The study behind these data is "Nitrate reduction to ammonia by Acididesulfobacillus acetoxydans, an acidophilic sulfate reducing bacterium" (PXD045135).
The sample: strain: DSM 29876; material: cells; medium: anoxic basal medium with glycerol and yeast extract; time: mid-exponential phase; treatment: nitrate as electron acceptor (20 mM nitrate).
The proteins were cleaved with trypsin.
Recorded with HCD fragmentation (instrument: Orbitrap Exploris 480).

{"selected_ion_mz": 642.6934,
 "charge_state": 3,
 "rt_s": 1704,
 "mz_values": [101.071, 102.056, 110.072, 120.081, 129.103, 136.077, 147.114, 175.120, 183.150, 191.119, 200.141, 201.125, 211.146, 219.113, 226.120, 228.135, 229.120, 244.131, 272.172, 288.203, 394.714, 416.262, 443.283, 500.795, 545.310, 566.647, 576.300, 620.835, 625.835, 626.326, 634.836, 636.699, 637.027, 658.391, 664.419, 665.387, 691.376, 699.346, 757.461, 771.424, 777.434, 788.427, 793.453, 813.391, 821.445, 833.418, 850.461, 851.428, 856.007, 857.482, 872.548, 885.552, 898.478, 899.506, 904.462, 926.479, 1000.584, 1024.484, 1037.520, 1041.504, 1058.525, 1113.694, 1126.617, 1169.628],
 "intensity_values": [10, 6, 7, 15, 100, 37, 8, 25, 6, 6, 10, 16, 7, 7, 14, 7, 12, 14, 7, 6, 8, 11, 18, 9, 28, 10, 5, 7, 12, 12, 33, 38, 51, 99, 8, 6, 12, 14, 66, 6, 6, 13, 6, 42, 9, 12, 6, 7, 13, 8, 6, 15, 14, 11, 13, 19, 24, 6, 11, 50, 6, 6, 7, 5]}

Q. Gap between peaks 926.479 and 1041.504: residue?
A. The difference is 115.025, which corresponds to aspartate (D), residue mass 115.027.

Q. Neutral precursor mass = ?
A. The value is 1925.058 Da, the product of (m/z − 1.00728) and 3.

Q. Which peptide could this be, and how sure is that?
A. LDRENANLDKVLEQLR (99%)

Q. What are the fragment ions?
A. 658.391 y5, 757.461 y6, 1041.504 b9, 813.391 b7, 634.836 b11++, 545.310 y4, 175.120 y1, 1000.584 y8, 926.479 b8, 443.283 y7++, 201.125 a2, 885.552 y7, 699.346 b6, 898.478 y15-NH3++, 244.131 DK internal, 626.326 b11-NH3++, 229.120 b2, 691.376 b12++, 625.835 b11-H2O++, 416.262 y3, 101.071 Imm-Q, 566.647 y14+++, 200.141 NL-CO internal, 500.795 y8++, 228.135 NL internal, 771.424 y13++, 288.203 y2, 1024.484 b9-NH3, 102.056 Imm-E, 576.300 b10-H2O++